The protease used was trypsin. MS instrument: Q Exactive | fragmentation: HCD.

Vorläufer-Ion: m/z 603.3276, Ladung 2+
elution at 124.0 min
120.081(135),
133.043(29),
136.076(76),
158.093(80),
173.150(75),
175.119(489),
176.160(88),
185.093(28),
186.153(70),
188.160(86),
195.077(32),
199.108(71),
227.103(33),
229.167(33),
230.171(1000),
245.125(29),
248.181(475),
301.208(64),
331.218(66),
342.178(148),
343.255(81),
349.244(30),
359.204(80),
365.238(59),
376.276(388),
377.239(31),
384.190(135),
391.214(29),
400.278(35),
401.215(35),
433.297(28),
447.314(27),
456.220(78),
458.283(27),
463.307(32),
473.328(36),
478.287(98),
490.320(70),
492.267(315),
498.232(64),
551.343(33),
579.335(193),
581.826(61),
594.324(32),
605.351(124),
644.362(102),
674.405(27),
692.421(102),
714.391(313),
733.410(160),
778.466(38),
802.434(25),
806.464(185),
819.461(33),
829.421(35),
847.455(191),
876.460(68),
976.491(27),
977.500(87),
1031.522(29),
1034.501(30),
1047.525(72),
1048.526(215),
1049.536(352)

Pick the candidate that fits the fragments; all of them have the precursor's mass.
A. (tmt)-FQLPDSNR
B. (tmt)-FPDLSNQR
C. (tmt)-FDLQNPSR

(tmt)-FDLQNPSR, listed as C. The b and y ion matches total 4 for A, 4 for B and 9 for C.

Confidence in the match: 99%
Peak labels:
175.119 y1
359.204 y3
714.391 y6
829.421 y7
377.239 b1
492.267 b2
605.351 b3
733.410 b4
847.455 b5
158.093 y1-NH3
245.125 y2-NH3
342.178 y3-NH3
456.220 y4-NH3
349.244 a1
819.461 a5
594.324 precursor-H2O++
120.081 imm. F
230.171 cleaved tag